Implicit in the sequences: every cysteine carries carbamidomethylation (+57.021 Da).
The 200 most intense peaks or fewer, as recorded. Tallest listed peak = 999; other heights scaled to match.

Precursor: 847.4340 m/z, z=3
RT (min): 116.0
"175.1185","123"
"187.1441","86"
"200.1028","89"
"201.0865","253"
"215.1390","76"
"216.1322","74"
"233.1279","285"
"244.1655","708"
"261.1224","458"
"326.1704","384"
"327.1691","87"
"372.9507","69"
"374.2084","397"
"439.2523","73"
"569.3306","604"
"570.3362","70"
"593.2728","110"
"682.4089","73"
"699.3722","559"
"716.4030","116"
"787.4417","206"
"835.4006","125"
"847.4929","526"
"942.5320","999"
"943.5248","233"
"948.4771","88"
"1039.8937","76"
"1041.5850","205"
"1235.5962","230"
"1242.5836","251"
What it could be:
#1 AEAQGVTVDEIEWAVPYLPIDPK 0.90
Modified residues: none
Formula: C117H178N26O37
Calculated monoisotopic mass: 2539.2846 Da
Error: -1.8 ppm
Backbone bonds with an ion: 7 of 22
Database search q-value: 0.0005
Peak labels: internal AQ 200.10 | b2 201.09 | internal PY-CO 233.13 | y2 244.17 | internal PY 261.12 | internal PID 326.17 | internal PYL 374.21 | internal LPID 439.25 | y5 569.33 | y5 isotope 570.34 | y6 682.41 | internal PYLPID 699.37 | y8 942.53 | y9 1041.59 | b12 1242.58
Looks chimeric with: EGVVTVEESQTFGTELELTEGMR, 3+, precursor 847.74. Ions: y1 175.12 | y5 593.27 | y7 835.40 | y8 948.48 | y11 1235.60

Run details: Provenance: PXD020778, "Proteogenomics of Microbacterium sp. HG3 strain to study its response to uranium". Organism(s): Microbacterium sp. The sample: strain: HG3. Digested with trypsin. Instrument | Q Exactive HF.